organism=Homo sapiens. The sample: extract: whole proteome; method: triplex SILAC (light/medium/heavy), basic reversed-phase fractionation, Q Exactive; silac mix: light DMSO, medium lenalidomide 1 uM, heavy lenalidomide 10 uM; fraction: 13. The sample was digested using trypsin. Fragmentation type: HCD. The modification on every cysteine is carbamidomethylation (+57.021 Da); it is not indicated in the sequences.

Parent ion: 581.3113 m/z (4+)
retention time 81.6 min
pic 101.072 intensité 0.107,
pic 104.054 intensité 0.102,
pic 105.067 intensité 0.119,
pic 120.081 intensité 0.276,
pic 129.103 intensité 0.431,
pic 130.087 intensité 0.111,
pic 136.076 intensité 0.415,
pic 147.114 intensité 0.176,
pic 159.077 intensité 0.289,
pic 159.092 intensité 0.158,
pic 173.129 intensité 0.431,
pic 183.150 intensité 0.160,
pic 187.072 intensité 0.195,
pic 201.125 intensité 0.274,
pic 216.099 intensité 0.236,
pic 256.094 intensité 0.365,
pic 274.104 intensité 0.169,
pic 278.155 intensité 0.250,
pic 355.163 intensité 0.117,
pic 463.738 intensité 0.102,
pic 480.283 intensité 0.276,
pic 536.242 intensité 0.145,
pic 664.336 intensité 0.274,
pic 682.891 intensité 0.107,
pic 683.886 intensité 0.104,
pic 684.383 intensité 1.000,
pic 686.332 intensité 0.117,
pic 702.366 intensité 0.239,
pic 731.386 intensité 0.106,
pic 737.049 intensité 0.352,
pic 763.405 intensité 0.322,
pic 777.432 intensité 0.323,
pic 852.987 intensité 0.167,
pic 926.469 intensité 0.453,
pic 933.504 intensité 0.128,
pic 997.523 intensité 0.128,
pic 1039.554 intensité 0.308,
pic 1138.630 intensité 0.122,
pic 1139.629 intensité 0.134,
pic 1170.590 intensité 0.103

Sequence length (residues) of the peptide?
It has 19 residues.

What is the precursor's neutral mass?
2321.216 Da, from (m/z − 1.00728) × 4.

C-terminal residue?
Lysine [K].

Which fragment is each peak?
ion	m/z
y1 +K	147.11
y2 +M	278.16
y4 +EE	536.24
y5 +K	664.34
y6 +V	763.41
y7 +Y	926.47
y7^2+	463.74
y8 +L	1039.55
y9 +V	1138.63
y14^2+	852.99
y16^2+ +EC	997.52
y18^3+ +SQ	737.05
b2 +LS	201.13
y1-H2O	129.10
y1-NH3	130.09
a2	173.13
internal SQ	216.10
immonium Q	101.07
immonium M	104.05
immonium Y	136.08
y9 isotope	1139.63

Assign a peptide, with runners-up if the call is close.
LSQECPIKEVVLYVKEEMK [confident, 99%]

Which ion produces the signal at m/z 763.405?
The identity of the m/z 763.405 peak is y6: the last 6 residues (VKEEMK), charge 1+.